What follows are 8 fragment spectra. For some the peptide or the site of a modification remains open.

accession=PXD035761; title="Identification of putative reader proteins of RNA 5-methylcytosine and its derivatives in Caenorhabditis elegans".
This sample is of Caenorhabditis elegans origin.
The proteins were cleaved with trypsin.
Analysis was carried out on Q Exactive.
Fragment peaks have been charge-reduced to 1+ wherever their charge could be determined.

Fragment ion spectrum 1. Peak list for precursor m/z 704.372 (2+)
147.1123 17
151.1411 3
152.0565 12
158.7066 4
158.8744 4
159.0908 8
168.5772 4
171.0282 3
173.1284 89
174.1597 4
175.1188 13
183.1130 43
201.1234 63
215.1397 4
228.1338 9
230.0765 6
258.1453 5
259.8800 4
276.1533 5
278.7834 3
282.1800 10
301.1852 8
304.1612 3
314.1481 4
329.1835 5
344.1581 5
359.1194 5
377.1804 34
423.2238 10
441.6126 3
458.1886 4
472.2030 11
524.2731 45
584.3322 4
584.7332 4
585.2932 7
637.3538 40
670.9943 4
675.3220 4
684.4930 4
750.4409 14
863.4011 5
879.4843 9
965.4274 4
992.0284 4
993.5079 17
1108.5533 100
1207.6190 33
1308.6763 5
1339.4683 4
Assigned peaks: {"y1": 147.1123, "y2": 276.1533, "y3": 423.2238, "y4": 524.2731, "y5": 637.3538, "y6": 750.4409, "y7": 879.4843, "y9": 1108.5533, "y10": 1207.6190, "y11": 1308.6763, "b2": 201.1234, "y2-H2O": 258.1453, "b2-H2O": 183.1130, "b3-H2O": 282.1800, "a2": 173.1284, "int. IT": 215.1397, "int. N[Deamidated]N": 230.0765, "int. N[Deamidated]NE": 359.1194, "int. VN[Deamidated]NE": 458.1886, "int. N[Deamidated]NEI": 472.2030}
Candidate peptides:
- VTVN[Deamidated]NEIITFEK (prob. 95%)
Calculated mass: 1406.7293 Da | Share of listed intensity explained: 73% | Bond coverage: 10 of 11 | Organism: Caenorhabditis elegans | Observed mass: 1406.729 Da

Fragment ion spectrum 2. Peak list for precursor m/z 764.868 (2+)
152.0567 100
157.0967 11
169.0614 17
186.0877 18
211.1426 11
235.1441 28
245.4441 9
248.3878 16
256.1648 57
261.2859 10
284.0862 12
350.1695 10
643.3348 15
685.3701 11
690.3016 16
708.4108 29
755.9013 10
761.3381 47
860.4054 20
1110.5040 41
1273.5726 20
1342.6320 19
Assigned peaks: {"y6": 690.3016, "y7": 761.3381, "y8": 860.4054, "y10": 1110.5040, "y11": 1273.5726, "b2": 157.0967, "b3": 256.1648, "int. VYS": 350.1695}
Candidate peptides:
- GVVYSYVAENQN[Deamidated]GK (prob. 55%)
- GVVYSYVAEN[Deamidated]QNGK (prob. 25%)
- GVVYSYVAENQ[Deamidated]NGK (prob. 10%)
Localization is not certain.
Organism: Caenorhabditis elegans | Observed mass: 1527.721 Da

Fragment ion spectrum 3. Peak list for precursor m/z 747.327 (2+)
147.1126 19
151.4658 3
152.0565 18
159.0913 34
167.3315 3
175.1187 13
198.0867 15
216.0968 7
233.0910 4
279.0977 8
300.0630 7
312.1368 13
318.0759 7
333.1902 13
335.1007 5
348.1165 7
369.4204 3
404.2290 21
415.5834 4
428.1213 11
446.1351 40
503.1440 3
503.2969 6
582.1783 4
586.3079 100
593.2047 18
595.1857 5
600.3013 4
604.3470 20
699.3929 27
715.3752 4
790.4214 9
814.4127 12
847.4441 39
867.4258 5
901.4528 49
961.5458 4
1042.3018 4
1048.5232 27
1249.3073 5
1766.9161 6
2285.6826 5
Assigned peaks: {"y1": 175.1187, "y4": 586.3079, "y5": 699.3929, "y6": 814.4127, "y7": 901.4528, "y8": 1048.5232, "b3": 318.0759, "b4": 446.1351, "b5": 593.2047, "b3-H2O": 300.0630, "b4-H2O": 428.1213, "int. SQ-H2O": 198.0867, "int. SQ": 216.0968, "imm. W": 159.0913}
Candidate peptides:
- C[Pyro-carbamidomethyl]SSQFSDLPQWR (prob. 70%)
Observed mass: 1492.639 Da

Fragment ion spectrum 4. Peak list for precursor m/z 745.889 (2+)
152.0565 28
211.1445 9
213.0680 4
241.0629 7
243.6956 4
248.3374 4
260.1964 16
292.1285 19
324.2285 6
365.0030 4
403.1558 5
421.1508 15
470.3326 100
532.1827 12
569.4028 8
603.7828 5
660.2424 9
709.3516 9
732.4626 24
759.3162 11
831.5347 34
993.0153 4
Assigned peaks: {"y2": 260.1964, "y4": 470.3326, "y5": 569.4028, "y6": 732.4626, "y7": 831.5347, "b3": 421.1508, "b4": 532.1827, "b5": 660.2424, "b6": 759.3162, "int. PI": 211.1445, "int. PIL": 324.2285}
Candidate peptides:
- C[Carbamidomethyl]PYQ[Ammonia-loss]QVYVPILK (prob. 50%)
- C[Carbamidomethyl]PYQQ[Ammonia-loss]VYVPILK (prob. 20%)
Localization is not certain.
Observed mass: 1489.763 Da

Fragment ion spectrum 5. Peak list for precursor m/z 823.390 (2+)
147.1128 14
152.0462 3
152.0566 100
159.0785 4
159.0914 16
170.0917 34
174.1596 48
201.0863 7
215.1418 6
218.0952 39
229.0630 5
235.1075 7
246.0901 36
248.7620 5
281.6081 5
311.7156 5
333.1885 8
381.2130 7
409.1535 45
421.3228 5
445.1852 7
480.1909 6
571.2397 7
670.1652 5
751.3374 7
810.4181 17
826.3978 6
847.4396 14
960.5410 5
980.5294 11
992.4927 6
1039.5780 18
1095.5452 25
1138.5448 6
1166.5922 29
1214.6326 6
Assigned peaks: {"y1": 147.1128, "y3": 381.2130, "y7": 810.4181, "y9": 980.5294, "y10": 1095.5452, "y11": 1166.5922, "b2": 246.0901, "b3": 409.1535, "b4": 480.1909, "b2-NH3": 229.0630, "a2": 218.0952, "int. YA": 235.1075}
Candidate peptides:
- NMYAAN[Deamidated]GIGC[Carbamidomethyl]VLAYK (prob. 90%)
Calculated mass: 1644.7640 Da | Share of listed intensity explained: 42% | Bond coverage: 8 of 14 | Organism: Caenorhabditis elegans | Observed mass: 1644.765 Da

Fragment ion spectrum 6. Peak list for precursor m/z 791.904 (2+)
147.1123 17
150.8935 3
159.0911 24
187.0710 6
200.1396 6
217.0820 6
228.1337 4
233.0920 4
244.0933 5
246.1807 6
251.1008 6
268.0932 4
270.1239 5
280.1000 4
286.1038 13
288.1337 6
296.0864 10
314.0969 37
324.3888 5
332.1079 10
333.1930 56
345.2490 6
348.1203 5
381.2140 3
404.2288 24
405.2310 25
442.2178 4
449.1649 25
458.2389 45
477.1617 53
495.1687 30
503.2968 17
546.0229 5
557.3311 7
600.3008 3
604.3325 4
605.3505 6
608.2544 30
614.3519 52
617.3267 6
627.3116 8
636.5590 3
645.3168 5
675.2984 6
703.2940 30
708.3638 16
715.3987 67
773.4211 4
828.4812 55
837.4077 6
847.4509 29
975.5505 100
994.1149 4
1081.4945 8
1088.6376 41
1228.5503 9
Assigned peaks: {"y1": 147.1123, "y2": 246.1807, "y3": 345.2490, "y5": 557.3311, "y6": 614.3519, "y7": 715.3987, "y8": 828.4812, "y9": 975.5505, "y10": 1088.6376, "b2": 217.0820, "b3": 332.1079, "b4": 495.1687, "b5": 608.2544, "b3-H2O": 314.0969, "b4-H2O": 477.1617}
Candidate peptides:
- DTS[Formyl]YLFITGPDVVK (prob. 85%)
Calculated mass: 1581.7926 Da | Share of listed intensity explained: 53% | Bond coverage: 11 of 13 | Organism: Caenorhabditis elegans | Observed mass: 1581.793 Da

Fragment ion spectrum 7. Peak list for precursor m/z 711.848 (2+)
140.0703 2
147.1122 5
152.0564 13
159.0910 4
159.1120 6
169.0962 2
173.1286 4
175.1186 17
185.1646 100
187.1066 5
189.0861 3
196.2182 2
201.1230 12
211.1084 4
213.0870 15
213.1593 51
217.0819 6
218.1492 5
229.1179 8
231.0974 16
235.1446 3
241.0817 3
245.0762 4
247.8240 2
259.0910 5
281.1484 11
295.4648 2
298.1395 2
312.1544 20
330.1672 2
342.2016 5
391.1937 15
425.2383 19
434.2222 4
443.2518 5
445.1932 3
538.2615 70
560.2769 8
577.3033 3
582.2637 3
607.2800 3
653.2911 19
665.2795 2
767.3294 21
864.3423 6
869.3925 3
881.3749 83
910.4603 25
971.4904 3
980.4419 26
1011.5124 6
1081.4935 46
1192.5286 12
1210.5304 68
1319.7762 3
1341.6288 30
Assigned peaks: {"y1": 175.1186, "y3": 391.1937, "y4": 538.2615, "y5": 653.2911, "y6": 767.3294, "y7": 881.3749, "y8": 980.4419, "y9": 1081.4935, "y10": 1210.5304, "b2": 213.1593, "b3": 342.2016, "b4": 443.2518, "y7-NH3": 864.3423, "y10-H2O": 1192.5286, "b4-H2O": 425.2383, "a2": 185.1646, "int. TV-CO": 173.1286, "int. SE-CO": 189.0861, "int. TV": 201.1230, "int. VE-H2O": 211.1084, "int. ET-H2O": 213.0870, "int. SE": 217.0819, "int. VE": 229.1179, "int. ET": 231.0974, "int. VET-H2O": 312.1544, "int. VET": 330.1672}
Candidate peptides:
- LVETVNNN[Deamidated]FSER (prob. 99%)
Calculated mass: 1421.6787 Da | Share of listed intensity explained: 79% | Bond coverage: 9 of 11 | Organism: Caenorhabditis elegans | Observed mass: 1421.681 Da

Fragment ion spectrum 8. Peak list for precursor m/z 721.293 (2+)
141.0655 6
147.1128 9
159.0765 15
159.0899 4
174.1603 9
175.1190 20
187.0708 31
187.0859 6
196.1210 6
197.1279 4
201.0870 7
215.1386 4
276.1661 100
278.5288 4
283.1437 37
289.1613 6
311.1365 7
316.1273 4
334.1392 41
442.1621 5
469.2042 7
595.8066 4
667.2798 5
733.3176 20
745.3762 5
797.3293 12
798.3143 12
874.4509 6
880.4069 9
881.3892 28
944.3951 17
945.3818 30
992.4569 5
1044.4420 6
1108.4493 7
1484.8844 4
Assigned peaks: {"y1": 175.1190, "y2": 276.1661, "y5": 667.2798, "y6": 798.3143, "y7": 945.3818, "y8": 1108.4493, "b2": 187.0708, "b3": 334.1392, "y7-CH4SO": 881.3892, "y8-CH4SO": 1044.4420, "b3-H2O": 316.1273, "a2": 159.0765, "int. FY-CO": 283.1437, "int. FY": 311.1365}
Candidate peptides:
- GEFYFMEM[Oxidation]N[Deamidated]TR (prob. 85%)
- GEFYFM[Oxidation]EMN[Deamidated]TR (prob. 15%)
Localization is not certain.
Calculated mass: 1440.5690 Da | Share of listed intensity explained: 69% | Bond coverage: 7 of 10 | Organism: Caenorhabditis elegans | Observed mass: 1440.571 Da